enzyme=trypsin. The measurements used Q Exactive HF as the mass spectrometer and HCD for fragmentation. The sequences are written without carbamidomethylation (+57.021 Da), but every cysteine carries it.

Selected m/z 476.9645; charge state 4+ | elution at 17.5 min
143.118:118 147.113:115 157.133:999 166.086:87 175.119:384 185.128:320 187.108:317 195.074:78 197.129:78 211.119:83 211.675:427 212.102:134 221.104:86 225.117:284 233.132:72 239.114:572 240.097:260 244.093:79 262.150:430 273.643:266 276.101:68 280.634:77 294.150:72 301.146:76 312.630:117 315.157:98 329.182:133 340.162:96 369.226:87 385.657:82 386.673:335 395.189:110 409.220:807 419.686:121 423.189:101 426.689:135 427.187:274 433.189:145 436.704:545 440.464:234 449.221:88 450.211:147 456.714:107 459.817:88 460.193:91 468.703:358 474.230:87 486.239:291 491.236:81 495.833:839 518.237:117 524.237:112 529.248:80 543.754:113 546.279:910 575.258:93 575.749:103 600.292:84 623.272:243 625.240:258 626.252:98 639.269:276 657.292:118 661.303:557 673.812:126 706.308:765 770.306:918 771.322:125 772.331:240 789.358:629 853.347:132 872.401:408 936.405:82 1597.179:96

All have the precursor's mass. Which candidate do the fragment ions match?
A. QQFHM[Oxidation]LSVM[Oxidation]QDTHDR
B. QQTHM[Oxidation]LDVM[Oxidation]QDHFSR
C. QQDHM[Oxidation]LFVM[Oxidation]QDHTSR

B fits best.

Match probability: 99%
Marked peaks: 546.279 y4, 409.220 y3, 789.358 y6, 239.114 b2-H2O, 661.303 y5, 436.704 y7-CH4SO++, 262.150 y2, 872.401 y7-CH4SO, 175.119 y1, 468.703 y7++, 386.673 y6-NH3++, 486.239 y8-CH4SO++, 427.187 b7-NH3++, 273.643 y4++, 240.097 b2-NH3, 625.240 b5-NH3, 772.331 y6-NH3, 426.689 b7-H2O++, 853.347 b7-NH3, 518.237 y8++, 312.630 b5-H2O++, 543.754 y9-CH4SO++, 395.189 y6++, 575.749 y9++, 340.162 b3-H2O, 460.193 y7-NH3++, 221.104 y5+++, 936.405 y7, 529.248 y4-NH3, 244.093 internal-QD, 276.101 internal-M[Oxidation]Q